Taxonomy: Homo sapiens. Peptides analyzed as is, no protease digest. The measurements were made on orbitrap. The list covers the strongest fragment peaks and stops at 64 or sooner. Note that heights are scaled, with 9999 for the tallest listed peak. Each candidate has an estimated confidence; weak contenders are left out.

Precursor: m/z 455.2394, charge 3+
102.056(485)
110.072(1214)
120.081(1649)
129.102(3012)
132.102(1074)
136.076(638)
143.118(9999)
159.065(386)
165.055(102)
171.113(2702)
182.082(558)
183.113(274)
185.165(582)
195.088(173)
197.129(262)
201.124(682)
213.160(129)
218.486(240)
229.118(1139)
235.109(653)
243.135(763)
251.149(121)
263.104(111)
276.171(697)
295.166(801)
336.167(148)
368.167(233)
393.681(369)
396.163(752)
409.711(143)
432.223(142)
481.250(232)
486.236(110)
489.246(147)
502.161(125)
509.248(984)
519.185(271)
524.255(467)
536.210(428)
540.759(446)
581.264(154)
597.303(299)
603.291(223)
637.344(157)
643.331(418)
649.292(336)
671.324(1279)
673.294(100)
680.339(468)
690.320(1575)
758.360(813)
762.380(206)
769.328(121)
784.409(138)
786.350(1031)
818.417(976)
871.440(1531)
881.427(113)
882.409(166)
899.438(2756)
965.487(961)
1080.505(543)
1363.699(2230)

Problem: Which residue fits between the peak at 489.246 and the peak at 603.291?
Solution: Subtraction gives 114.045, which matches the residue mass of asparagine (N) (114.043).

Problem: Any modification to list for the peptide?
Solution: The answer is no.

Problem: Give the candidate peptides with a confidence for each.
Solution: AVIDFKSNGHIY 0.99

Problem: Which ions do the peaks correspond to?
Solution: y1 +Y = 182.082; y2 +I = 295.166; y3 +H = 432.223; y4 +G = 489.246; y5 +N = 603.291; y6 +S = 690.320; y7 +K = 818.417; y7^2 = 409.711; y8 +F = 965.487; y9 +D = 1080.505; y9^2 = 540.759; y10^2 +I = 597.303; b2 +AV = 171.113; y6-NH3 = 673.294; a2 = 143.118; prec = 1363.699; internal VI-CO = 185.165; internal GH = 195.088; internal ID-CO = 201.124; internal VI = 213.160; internal ID = 229.118; internal DF-CO = 235.109; internal HI = 251.149; internal DF = 263.104; internal FK = 276.171; internal SNGH = 396.163; H immonium = 110.072; F immonium = 120.081; Y immonium = 136.076

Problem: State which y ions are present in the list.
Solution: y1, y2, y3, y4, y5, y6, y7, y8, y9 and y10.

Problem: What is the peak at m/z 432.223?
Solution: Peak at m/z 432.223, assigned y3: the last 3 residues (HIY), charge 1+.

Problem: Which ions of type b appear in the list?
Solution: b2.